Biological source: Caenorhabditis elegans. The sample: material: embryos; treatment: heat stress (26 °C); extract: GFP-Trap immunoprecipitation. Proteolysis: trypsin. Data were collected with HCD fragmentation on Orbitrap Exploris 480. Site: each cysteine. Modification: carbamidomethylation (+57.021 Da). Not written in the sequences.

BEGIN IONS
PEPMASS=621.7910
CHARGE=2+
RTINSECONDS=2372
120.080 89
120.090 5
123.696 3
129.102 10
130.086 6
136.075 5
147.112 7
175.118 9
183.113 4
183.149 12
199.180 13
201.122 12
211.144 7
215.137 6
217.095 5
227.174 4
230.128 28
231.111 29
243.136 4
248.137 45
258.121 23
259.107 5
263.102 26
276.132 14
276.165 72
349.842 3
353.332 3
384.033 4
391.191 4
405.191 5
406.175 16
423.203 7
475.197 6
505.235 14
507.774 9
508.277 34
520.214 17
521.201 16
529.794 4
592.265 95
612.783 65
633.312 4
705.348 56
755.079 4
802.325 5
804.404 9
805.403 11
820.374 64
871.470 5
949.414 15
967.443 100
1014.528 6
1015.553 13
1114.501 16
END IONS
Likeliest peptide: QFFDISNDTR (0.99)
PTMs: none | Molecular formula: C54H79N15O19 | Calculated mass: 1241.5677 Da | Mass error: -0.2 ppm | Matched intensity: 74% | Cleavages seen: 9 of 9 | Protein match: Small Nuclear RNA (snRNA) Associated protein (sna-2, Q94050) | Position in protein: 132-141 | Species: Caenorhabditis elegans | Observed mass: 1241.567 Da | Order not fixed by the main ion series: none
Assigned peaks: 120.080 [imm F] | 175.118 [y1] | 183.113 [internal IS-18] | 201.122 [internal IS] | 248.137 [a2] | 258.121 [b2-18] | 259.107 [b2-17] | 263.102 [internal FD] | 276.132 [b2] | 276.165 [y2] | 391.191 [y3] | 405.191 [b3-18] | 406.175 [b3-17] | 423.203 [b3] | 505.235 [y4] | 520.214 [b4-18] | 521.201 [b4-17] | 592.265 [y5] | 612.783 [prec-18^2] | 705.348 [y6] | 820.374 [y7] | 967.443 [y8] | 1114.501 [y9]